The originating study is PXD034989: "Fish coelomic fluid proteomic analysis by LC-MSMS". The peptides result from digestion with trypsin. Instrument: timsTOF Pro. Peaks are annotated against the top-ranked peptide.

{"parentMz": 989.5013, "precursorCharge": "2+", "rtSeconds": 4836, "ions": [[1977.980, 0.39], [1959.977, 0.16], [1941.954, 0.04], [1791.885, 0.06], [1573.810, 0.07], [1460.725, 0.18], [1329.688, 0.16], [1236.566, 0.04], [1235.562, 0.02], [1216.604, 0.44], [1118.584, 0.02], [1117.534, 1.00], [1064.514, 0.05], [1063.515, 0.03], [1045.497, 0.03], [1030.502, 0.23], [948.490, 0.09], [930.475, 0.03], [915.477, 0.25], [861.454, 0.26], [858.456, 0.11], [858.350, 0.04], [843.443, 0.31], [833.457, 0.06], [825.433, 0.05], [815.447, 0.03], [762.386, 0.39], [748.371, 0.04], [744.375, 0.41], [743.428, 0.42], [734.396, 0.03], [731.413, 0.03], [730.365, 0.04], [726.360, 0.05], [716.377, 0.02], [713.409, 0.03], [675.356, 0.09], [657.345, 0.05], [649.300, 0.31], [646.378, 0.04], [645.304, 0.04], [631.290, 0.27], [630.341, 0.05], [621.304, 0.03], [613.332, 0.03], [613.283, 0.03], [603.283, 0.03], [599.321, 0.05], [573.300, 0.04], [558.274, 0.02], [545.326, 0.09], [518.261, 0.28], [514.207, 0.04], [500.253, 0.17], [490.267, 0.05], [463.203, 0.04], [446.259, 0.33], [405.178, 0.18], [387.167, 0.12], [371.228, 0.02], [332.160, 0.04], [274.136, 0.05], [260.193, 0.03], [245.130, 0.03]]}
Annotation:
260.193: y2 +IK
446.259: y4 +GE
545.326: y5 +V
646.378: y6 +T
743.428: y7 +P
858.456: y8 +D
915.477: y9 +G
1030.502: y10 +D
1117.534: y11 +S
1216.604: y12 +V
1329.688: y13 +L
1460.725: y14 +M
1573.810: y15 +I
1791.885: y17 +SM
274.136: b3 +SVS
405.178: b4 +M
518.261: b5 +I
649.300: b6 +M
762.386: b7 +L
861.454: b8 +V
948.490: b9 +S
1063.515: b10 +D
1235.562: b12 +GD
371.228: y3-H2O
387.167: b4-H2O
500.253: b5-H2O
631.290: b6-H2O
744.375: b7-H2O
843.443: b8-H2O
930.475: b9-H2O
1045.497: b10-H2O
490.267: a5
621.304: a6
734.396: a7
833.457: a8
1977.980: prec
245.130: int. MI
332.160: int. SMI
463.203: int. SMIM
Putative peptide: SVSMIMLVSDGDPTVGEIK 0.99
Mods: none; Calculated monoisotopic mass: 1976.9799 Da; Share of listed intensity explained: 86%; Measured neutral mass: 1976.988 Da